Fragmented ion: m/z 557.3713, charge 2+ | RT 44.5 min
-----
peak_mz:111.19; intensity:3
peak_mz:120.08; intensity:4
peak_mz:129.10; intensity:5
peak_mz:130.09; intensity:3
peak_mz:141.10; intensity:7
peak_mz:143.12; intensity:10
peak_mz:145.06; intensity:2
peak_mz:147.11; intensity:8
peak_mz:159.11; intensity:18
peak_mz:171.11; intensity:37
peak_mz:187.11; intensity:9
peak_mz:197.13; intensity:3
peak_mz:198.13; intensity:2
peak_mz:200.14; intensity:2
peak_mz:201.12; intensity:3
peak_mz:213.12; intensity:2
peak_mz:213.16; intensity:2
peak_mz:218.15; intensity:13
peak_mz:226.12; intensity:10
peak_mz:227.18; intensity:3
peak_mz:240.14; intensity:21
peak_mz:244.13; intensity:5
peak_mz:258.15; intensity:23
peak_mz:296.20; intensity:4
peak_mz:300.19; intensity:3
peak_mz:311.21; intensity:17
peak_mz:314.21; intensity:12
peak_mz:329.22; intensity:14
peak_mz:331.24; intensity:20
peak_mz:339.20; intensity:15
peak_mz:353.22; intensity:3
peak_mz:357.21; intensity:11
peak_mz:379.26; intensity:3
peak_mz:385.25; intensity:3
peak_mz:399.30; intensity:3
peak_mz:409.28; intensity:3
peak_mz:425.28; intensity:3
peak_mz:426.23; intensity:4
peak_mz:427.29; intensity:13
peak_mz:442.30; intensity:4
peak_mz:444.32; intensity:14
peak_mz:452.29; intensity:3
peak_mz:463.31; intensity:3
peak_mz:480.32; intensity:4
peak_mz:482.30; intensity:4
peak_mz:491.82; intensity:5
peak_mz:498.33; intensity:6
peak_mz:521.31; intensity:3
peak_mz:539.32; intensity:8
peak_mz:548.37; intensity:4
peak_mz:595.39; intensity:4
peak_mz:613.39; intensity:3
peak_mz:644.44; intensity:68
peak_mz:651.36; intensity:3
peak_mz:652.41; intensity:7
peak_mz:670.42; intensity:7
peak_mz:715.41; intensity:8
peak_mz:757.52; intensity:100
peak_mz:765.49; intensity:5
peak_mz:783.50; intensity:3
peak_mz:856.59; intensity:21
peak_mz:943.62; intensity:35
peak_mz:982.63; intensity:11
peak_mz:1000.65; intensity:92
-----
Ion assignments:
| m/z | ion |
|---|---|
| 129.10 | y(1)-H2O |
| 130.09 | y(1)-NH3 |
| 143.12 | a(2) |
| 145.06 | int GS |
| 147.11 | y(1) |
| 159.11 | int SV-CO |
| 171.11 | b(2) |
| 187.11 | int SV |
| 200.14 | y(2)-H2O |
| 201.12 | y(2)-NH3 |
| 213.16 | int VL |
| 218.15 | y(2) |
| 226.12 | int GSV-H2O |
| 227.18 | int LL |
| 240.14 | b(3)-H2O |
| 244.13 | int GSV |
| 258.15 | b(3) |
| 300.19 | int SVL |
| 314.21 | y(3)-NH3 |
| 329.22 | a(4) |
| 331.24 | y(3) |
| 339.20 | b(4)-H2O |
| 357.21 | b(4) |
| 379.26 | y(7)^2 |
| 427.29 | y(4)-NH3 |
| 444.32 | y(4) |
| 452.29 | b(5)-H2O |
| 463.31 | y(9)-H2O^2 |
| 491.82 | y(10)-H2O^2 |
| 539.32 | b(6)-H2O |
| 548.37 | precursor-H2O^2 |
| 644.44 | y(6) |
| 652.41 | b(7)-H2O |
| 670.42 | b(7) |
| 757.52 | y(7) |
| 765.49 | b(8)-H2O |
| 783.50 | b(8) |
| 856.59 | y(8) |
| 943.62 | y(9) |
| 982.63 | y(10)-H2O |
| 1000.65 | y(10) |
Top candidate: IGSVLSLLLAK, 99%
PTMs: none
Formula: C52H96N12O14
Monoisotopic mass: 1112.7169 Da
Precursor mass error: +10.0 ppm
Protein: Malate dehydrogenase (mdh, Q6LZI3)
Order not shown by the fragments: S6-L7

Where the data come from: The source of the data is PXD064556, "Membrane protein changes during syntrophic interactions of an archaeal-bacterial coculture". Species listed for the study: Nitratidesulfovibrio vulgaris str. Hildenborough and Methanococcus maripaludis S2. Recorded for this sample: material: whole cells; medium: CCMA medium, anaerobic, 37 °C; time: stationary phase. The peptides result from digestion with trypsin. Which instrument and fragmentation? Orbitrap Exploris 480 and HCD.